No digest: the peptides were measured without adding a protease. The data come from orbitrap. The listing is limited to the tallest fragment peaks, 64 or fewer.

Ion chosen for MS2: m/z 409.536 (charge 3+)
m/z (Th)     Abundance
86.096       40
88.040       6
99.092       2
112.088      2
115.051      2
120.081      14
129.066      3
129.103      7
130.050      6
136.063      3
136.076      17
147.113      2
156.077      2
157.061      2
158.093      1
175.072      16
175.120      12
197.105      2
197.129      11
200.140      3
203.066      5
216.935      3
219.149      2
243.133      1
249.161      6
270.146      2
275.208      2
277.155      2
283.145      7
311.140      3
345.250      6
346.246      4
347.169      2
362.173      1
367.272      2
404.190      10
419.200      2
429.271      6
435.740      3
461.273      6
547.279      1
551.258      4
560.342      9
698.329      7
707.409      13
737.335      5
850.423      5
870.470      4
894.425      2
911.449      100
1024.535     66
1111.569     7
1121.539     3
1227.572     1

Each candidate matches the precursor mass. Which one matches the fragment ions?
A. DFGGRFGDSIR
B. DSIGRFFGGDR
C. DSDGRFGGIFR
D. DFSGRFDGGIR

(B)
The number of matched b and y ions is 4 for A, 9 for B, 4 for C and 2 for D.

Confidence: 0.99
Matched peaks: 86.096: immonium L/I; 88.040: a1; 112.088: immonium R-NH3; 115.051: internal GG; 120.081: immonium F; 158.093: y1-NH3; 175.072: a2; 175.120: y1; 203.066: b2; 347.169: y3; 404.190: y4; 547.279: y10-H2O++; 551.258: y5; 698.329: y6; 894.425: y8-NH3; 911.449: y8; 1024.535: y9; 1111.569: y10